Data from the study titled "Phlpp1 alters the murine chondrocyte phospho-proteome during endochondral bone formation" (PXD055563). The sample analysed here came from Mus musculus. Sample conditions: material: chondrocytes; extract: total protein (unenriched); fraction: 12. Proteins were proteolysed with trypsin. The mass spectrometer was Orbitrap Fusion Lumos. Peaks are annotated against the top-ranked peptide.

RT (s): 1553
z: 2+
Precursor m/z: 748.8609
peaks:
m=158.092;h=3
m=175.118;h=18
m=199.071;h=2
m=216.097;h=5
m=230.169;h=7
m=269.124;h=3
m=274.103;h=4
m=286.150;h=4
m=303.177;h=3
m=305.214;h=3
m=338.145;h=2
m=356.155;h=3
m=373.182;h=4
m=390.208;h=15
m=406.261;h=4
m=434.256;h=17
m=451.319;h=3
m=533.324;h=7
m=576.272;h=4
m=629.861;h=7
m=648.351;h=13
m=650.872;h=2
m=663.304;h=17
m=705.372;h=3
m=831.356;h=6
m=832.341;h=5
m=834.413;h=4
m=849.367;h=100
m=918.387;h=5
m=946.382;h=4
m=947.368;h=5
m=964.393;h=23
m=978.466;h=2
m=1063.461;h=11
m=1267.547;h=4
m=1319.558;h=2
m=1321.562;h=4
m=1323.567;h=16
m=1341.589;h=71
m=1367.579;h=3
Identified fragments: y1-NH3+ 158.092; y1+ 175.118; internal SQ 216.097; internal GES 274.103; y2-NH3+ 286.150; y2+ 303.177; whole tag 305.214; y3-NH3+ 373.182; y3+ 390.208; a1+ 406.261; b1+ 434.256; b2+ 533.324; y5+ 576.272; b3+ 648.351; y6+ 663.304; b4+ 705.372; y8-H2O+ 831.356; y8-NH3+ 832.341; b5+ 834.413; y8+ 849.367; y9-H2O+ 946.382; y9-NH3+ 947.368; y9+ 964.393; b7+ 978.466; y10+ 1063.461
Top candidate: [+304.2071]-EVN[+0.9840]GESGESQR (confidence 99%)
Mods: a TMTpro tag on the N-terminus and deamidation on N3
Elemental formula: C53[13C]7H98N16[15N]2O26
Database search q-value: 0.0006
Precursor neutral mass: 1495.707 Da
Stretches of unproven order: none